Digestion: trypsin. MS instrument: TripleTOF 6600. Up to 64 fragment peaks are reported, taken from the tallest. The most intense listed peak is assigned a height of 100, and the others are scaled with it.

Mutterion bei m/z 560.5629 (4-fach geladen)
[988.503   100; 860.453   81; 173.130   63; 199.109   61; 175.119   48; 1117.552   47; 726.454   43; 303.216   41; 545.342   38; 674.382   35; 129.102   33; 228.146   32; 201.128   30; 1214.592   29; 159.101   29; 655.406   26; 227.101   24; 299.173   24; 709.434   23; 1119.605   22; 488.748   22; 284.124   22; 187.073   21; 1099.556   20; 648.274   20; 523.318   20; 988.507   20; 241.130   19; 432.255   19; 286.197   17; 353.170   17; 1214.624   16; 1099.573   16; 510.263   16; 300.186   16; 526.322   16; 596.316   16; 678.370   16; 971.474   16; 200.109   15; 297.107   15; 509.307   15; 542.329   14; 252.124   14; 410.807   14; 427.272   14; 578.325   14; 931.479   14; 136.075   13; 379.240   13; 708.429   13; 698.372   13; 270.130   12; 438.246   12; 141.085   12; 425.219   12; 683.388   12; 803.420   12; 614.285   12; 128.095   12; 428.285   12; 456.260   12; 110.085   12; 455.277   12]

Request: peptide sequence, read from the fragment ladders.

The precursor has m/z 560.5629 and charge 4+, which gives a neutral mass of 2238.222 Da.

y series (read from the C-terminus; start 19.018, water plus a proton):
y1 175.119: +156.101 = R
y2 303.216: +128.097 = K
y3 432.255: +129.039 = E
y4 545.342: +113.087 = L/I
y5 674.382: +129.040 = E
y6 803.420: +129.038 = E
y7 860.453: +57.033 = G
y8 931.479: +71.026 = A
y9 988.507: +57.028 = G
y10 1117.552: +129.045 = E
y11 1214.592: +97.040 = P
Interval from the last y ion to the full peptide (MH+): 1024.64 = unidentified residues

The b series is read from the N-terminus and starts from a proton (1.007):
b(n) 300.186: +299.179 = a gap that could be L/I + W
b(n) 428.285: +128.099 = K
b(n) 655.406: +227.121 = a gap that could be A + R, or L/I + N, or Q + V
b(n) 726.454: +71.048 = A

Joining the ladders at b 726.454 and y 1214.592: 299.19 = unidentified residues

Combined: <299.179>K<227.121>A<299.19>PEGAGEELEKR. These steps give only the mass of each gap. Each L may be isoleucine.

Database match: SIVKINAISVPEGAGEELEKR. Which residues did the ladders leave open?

299.179 Da is SIV, whose residues add up to 299.185.
227.121 Da is IN, whose residues add up to 227.127.
299.19 Da is ISV, whose residues add up to 299.185.
The peptide's calculated mass is 2238.222 Da.

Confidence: confident
Ion assignments:
a2: 173.130
y1: 175.119
int PE-CO: 199.109
int PE: 227.101
int PEG: 284.124
int INA: 299.173
b3: 300.186
y2: 303.216
b4: 428.285
y3: 432.255
b9-NH3++: 455.277
y4: 545.342
b6: 655.406
y5: 674.382
b7-H2O: 708.429
b7-NH3: 709.434
b7: 726.454
y6: 803.420
y7: 860.453
y8: 931.479
y9-NH3: 971.474
y9: 988.507
y10-H2O: 1099.556
y10: 1117.552
y11: 1214.592